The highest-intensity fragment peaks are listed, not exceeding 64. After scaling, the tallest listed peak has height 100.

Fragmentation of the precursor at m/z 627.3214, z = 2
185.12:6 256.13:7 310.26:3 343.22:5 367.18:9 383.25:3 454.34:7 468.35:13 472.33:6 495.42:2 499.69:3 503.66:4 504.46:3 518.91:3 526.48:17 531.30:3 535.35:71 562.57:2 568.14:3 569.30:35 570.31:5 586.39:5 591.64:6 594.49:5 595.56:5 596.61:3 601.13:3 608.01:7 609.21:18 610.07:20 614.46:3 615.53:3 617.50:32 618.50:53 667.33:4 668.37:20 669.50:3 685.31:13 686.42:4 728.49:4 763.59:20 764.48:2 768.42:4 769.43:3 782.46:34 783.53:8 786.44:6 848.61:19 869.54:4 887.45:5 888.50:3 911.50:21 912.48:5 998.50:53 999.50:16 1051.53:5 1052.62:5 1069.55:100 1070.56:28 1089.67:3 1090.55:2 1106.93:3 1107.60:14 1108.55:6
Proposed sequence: AIASENVTTGYK
Conf.: almost certain, 99%
Could also be: -
Mods: none | Elemental formula: C54H88N14O20 | Monoisotopic mass: 1252.6299 Da | Share of listed intensity explained: 75% | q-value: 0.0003 | Measured neutral mass: 1252.628 Da | Order not fixed by the main ion series: A1-I2
Ion assignments:
185.12 6 b2
256.13 7 b3
310.26 3 y2
343.22 5 b4
367.18 9 y3
383.25 3 ?
454.34 7 b5-H2O
468.35 13 y4
472.33 6 b5
495.42 2 ?
499.69 3 ?
503.66 4 ?
504.46 3 ?
518.91 3 ?
526.48 17 y10-H2O 2+
531.30 3 ?
535.35 71 y10 2+
562.57 2 ?
568.14 3 ?
569.30 35 y5
570.31 5 y5 iso1
586.39 5 b6
591.64 6 ?
594.49 5 ?
595.56 5 ?
596.61 3 ?
601.13 3 ?
608.01 7 ?
609.21 18 ?
610.07 20 ?
614.46 3 ?
615.53 3 ?
617.50 32 ?
618.50 53 parent-H2O 2+
667.33 4 b7-H2O
668.37 20 y6
669.50 3 y6 iso1
685.31 13 b7
686.42 4 b7 iso1
728.49 4 ?
763.59 20 ?
764.48 2 ?
768.42 4 b8-H2O
769.43 3 ?
782.46 34 y7
783.53 8 y7 iso1
786.44 6 b8
848.61 19 ?
869.54 4 b9-H2O
887.45 5 b9
888.50 3 b9 iso1
911.50 21 y8
912.48 5 y8 iso1
998.50 53 y9
999.50 16 y9 iso1
1051.53 5 y10-H2O
1052.62 5 ?
1069.55 100 y10
1070.56 28 y10 iso1
1089.67 3 ?
1090.55 2 ?
1106.93 3 ?
1107.60 14 b11
1108.55 6 b11 iso1

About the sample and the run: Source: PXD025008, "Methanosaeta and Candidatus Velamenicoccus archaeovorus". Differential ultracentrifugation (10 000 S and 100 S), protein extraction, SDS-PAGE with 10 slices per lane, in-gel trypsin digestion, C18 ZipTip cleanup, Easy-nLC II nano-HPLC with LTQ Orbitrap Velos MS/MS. The peptides come from proteins digested with trypsin. Fragmentation was carried out by CID, with LTQ Orbitrap Velos as the instrument. Expect fragment mass errors of up to 0.5 m/z.